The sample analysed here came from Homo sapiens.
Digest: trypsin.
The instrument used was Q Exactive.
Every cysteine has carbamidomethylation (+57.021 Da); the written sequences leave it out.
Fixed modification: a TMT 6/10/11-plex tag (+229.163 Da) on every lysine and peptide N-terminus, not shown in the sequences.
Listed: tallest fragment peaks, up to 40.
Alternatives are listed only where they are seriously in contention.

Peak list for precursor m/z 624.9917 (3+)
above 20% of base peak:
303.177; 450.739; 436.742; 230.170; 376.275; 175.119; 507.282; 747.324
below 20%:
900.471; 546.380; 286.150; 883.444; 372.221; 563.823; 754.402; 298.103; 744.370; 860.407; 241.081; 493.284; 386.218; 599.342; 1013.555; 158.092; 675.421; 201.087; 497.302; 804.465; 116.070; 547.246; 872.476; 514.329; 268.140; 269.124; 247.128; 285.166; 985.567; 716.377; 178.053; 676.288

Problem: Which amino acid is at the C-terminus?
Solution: R (arginine).

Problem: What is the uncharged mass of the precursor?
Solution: It is 1871.953 Da, since (m/z − 1.00728) × 3 gives that value.

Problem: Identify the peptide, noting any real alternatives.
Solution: RQQEELLAEEN[+0.9840]QR, probability 99%

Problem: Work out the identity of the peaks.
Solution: 175.119 y1, 303.177 y2, 547.246 y4, 676.288 y5, 747.324 y6, 860.407 y7, 514.329 b2, 386.218 b4++, 900.471 b5, 450.739 b5++, 1013.555 b6, 507.282 b6++, 563.823 b7++, 599.342 b8++, 158.092 y1-NH3, 285.166 y2-H2O, 286.150 y2-NH3, 497.302 b2-NH3, 754.402 b4-NH3, 883.444 b5-NH3, 872.476 a5, 985.567 a6, 201.087 int. AE, 230.170 tag ion

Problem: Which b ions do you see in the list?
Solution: b2, b4, b5, b6, b7 and b8.